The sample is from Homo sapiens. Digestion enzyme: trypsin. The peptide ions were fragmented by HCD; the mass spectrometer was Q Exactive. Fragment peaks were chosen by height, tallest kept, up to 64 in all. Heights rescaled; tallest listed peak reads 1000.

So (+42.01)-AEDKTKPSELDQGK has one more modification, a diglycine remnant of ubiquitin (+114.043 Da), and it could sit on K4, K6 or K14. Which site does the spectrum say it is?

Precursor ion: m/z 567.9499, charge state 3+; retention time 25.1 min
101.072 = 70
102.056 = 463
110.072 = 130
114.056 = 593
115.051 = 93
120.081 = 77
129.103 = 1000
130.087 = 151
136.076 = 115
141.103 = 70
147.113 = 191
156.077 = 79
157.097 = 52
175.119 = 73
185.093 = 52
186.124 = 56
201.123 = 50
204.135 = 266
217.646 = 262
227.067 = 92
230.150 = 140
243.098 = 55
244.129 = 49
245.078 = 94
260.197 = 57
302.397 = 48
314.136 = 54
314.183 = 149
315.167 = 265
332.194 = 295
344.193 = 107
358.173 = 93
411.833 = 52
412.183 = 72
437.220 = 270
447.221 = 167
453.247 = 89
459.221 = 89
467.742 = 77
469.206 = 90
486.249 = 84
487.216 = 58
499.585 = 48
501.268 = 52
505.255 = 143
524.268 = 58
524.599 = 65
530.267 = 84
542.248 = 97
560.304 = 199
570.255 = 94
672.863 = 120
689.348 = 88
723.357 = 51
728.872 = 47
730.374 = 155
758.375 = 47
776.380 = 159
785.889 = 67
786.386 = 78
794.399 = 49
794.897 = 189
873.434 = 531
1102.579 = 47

K4 is the site: (+42.01)-AEDK(+114.04)TKPSELDQGK. y9++ at 501.268 and y10 at 1102.579 will fit K4 but will not fit K6. It is K4, and not K14, that fits y3 at 332.194, y8++ at 437.220 and y8 at 873.434.

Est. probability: 98%
Peak annotations: [(101.07, "imm. Q"), (102.06, "imm. E"), (114.06, "b1"), (129.10, "y1-H2O"), (130.09, "y1-NH3"), (147.11, "y1"), (157.10, "internal PS-CO"), (185.09, "internal PS"), (186.12, "y2-H2O"), (204.14, "y2"), (227.07, "internal ED-H2O"), (230.15, "internal TK"), (243.10, "b2"), (245.08, "internal ED"), (314.14, "internal PSE"), (314.18, "y3-H2O"), (315.17, "y3-NH3"), (332.19, "y3"), (344.19, "internal K(+114.04)T"), (358.17, "internal DK(+114.04)"), (437.22, "y8++"), (447.22, "y4"), (459.22, "internal DK(+114.04)T"), (469.21, "internal EDK(+114.04)-H2O"), (487.22, "internal EDK(+114.04)"), (501.27, "y9++"), (530.27, "y13+++"), (542.25, "internal PSELD"), (560.30, "y5"), (672.86, "y11++"), (689.35, "y6"), (730.37, "y12++"), (758.38, "y7-H2O"), (776.38, "y7"), (785.89, "y13-H2O++"), (786.39, "y13-NH3++"), (794.90, "y13++"), (873.43, "y8"), (1102.58, "y10")]